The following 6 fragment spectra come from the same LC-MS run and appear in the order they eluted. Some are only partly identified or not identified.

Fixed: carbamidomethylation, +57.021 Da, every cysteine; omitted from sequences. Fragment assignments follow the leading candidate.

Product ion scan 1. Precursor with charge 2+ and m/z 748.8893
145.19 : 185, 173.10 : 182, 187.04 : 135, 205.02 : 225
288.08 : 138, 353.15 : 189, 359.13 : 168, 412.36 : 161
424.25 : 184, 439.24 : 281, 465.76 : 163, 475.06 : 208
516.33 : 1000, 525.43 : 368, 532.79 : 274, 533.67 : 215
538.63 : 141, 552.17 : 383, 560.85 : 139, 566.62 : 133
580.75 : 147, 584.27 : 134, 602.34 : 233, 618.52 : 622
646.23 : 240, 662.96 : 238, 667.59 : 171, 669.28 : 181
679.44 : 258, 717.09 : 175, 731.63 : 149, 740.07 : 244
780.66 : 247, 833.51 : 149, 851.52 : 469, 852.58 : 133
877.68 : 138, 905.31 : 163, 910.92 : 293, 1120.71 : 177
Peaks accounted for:
y2 +DA 205.02
y7 646.23
y14²⁺ 662.96
b2 +AT 173.10
b6 584.27
b8 +PV 780.66
b9 +A 851.52
b11²⁺ +PT 525.43
b12 +A 1120.71
b12²⁺ 560.85
y2-H2O 187.04
y4-H2O 359.13
b9-H2O 833.51
b11-H2O²⁺ 516.33
a2 145.19
prec-H2O²⁺ 740.07
b9 13C 852.58
First choice: ATPSARPVAPTATADA
ID confidence: very strong, 99%
Next best: none in contention
PTMs: none | Monoisotopic mass: 1495.7631 Da | Precursor mass error: +0.7 ppm | Cleavages seen: 7 of 15

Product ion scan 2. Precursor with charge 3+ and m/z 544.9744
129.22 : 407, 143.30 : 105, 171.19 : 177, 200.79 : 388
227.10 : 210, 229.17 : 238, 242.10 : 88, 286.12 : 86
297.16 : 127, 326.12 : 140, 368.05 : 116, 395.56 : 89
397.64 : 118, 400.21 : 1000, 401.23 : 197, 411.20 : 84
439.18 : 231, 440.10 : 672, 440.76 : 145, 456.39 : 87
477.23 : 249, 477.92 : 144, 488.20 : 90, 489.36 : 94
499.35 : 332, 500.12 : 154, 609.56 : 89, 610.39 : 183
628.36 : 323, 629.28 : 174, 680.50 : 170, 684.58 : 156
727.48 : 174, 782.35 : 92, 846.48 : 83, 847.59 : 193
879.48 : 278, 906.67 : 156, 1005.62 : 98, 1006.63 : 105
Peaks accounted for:
y4 400.21
y4²⁺ 200.79
y5 +V 499.35
y6 +E 628.36
y7 +V 727.48
y9²⁺ +PE 477.23
b2 +LK 242.10
b6 609.56
b7 +A 680.50
b9 +PE 906.67
b10 +V 1005.62
y6-H2O 610.39
y10-H2O 1006.63
y4 13C 401.23
y6 13C 629.28
First choice: LKPAQAAPEVEVPAGR
ID confidence: strong, 90%
Next best: none in contention
PTMs: none | Monoisotopic mass: 1631.8995 Da | Precursor mass error: +1.1 ppm | Cleavages seen: 7 of 15 | Protein match: Uncharacterized protein (KEC54_22440, A0AAX3WF11)

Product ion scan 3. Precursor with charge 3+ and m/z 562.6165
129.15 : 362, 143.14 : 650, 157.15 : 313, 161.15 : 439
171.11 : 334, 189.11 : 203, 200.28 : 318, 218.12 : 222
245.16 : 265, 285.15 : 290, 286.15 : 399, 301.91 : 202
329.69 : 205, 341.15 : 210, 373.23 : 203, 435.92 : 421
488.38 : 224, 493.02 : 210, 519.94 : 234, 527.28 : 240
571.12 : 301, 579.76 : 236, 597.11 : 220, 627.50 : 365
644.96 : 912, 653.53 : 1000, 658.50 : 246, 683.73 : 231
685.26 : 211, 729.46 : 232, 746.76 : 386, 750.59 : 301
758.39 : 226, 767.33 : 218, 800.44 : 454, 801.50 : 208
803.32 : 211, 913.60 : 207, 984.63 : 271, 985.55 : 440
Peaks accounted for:
y4 527.28
y5 +M 658.50
y6 +A 729.46
y7 +A 800.44
y8 +I 913.60
y9 +A 984.63
y9²⁺ 493.02
y12²⁺ +GVI 627.50
b2 +TS 189.11
y1-H2O 129.15
y3-NH3 373.23
b3-H2O 286.15
a2 161.15
y7 13C 801.50
First choice: TSDEGVIAIAAMHWGK
ID confidence: very strong, 99%
Next best: none in contention
PTMs: none | Monoisotopic mass: 1684.8243 Da | Precursor mass error: +2.0 ppm | Cleavages seen: 8 of 15

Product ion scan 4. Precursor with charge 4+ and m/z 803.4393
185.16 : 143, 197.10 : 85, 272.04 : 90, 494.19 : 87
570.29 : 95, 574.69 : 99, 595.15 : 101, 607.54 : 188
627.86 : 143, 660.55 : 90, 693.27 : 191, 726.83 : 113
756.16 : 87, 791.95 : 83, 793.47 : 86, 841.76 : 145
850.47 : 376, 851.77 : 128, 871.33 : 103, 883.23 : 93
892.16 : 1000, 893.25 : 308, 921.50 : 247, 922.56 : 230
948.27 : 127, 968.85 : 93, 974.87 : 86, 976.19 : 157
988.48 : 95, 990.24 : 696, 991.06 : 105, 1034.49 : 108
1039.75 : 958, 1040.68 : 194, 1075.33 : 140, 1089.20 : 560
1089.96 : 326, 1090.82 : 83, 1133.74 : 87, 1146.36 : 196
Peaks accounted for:
y5 607.54
y7 +GE 793.47
y8 +G 850.47
y9 +A 921.50
y10 +I 1034.49
y11 +V 1133.74
b16²⁺ 892.16
b16³⁺ 595.15
b18²⁺ +PV 990.24
b18³⁺ 660.55
b19²⁺ +V 1039.75
b20²⁺ +V 1089.20
First choice: RLPVDEALESVRECGAPVVVIAGGEPLLHK
ID confidence: strong, 90%
Next best: none in contention
PTMs: only the fixed ones | Monoisotopic mass: 3209.7231 Da | Precursor mass error: +1.6 ppm | Cleavages seen: 8 of 29 | Protein match: Adenosyl-hopene transferase HpnH (hpnH, A0A1S1P3Y7)

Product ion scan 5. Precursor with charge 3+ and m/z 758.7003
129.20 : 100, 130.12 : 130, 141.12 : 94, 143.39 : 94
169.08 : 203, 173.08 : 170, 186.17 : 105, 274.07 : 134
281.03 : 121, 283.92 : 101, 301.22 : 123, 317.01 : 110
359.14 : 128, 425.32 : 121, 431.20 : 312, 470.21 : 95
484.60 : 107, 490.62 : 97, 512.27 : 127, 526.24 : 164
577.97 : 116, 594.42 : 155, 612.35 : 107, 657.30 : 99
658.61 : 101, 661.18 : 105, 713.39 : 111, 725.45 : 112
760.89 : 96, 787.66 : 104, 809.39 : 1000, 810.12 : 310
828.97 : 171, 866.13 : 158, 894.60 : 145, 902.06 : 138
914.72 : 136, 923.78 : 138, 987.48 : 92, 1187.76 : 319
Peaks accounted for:
y10 1187.76
y10²⁺ 594.42
y12²⁺ +FD 725.45
y13²⁺ +A 760.89
y14²⁺ +P 809.39
y15²⁺ +L 866.13
y15³⁺ 577.97
y16²⁺ +G 894.60
y17²⁺ +W 987.48
b2 +GQ 186.17
b3 +D 301.22
b6 +WGL 657.30
y1-H2O 129.20
y1-NH3 130.12
b2-NH3 169.08
b4-NH3 470.21
b5-H2O 526.24
First choice: GQDWGLPAFDPLEMERDGLK
ID confidence: very strong, 99%
Next best: none in contention
PTMs: none | Monoisotopic mass: 2273.0787 Da | Precursor mass error: +0.2 ppm | Cleavages seen: 8 of 19

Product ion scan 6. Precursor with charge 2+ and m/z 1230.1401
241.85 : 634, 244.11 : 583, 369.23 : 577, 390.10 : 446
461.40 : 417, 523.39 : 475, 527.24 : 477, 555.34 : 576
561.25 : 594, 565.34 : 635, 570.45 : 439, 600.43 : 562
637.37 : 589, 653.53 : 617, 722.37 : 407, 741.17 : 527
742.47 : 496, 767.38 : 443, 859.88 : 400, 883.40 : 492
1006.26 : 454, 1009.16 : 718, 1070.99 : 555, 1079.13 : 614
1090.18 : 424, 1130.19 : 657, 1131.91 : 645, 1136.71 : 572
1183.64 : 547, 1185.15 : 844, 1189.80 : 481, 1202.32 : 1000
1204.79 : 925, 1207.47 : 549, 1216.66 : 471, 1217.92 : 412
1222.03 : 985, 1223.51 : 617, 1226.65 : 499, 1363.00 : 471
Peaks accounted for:
y2 +PK 244.11
y6 or b6 600.43
prec-NH3²⁺ 1222.03
First choice: TALQDAASVAGLLVTTEAM(ox)VADAPK
ID confidence: weak, 60%
Next best: none in contention

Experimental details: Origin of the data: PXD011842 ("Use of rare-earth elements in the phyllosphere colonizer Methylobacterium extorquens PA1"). Sampled organism(s): Methylorubrum extorquens PA1. The sample: strain: PA1; material: bacterial cells. Protease: trypsin. Mass spectrometer Orbitrap Fusion, fragmentation HCD. Fragments were measured at unit resolution, so match them within 0.5 m/z.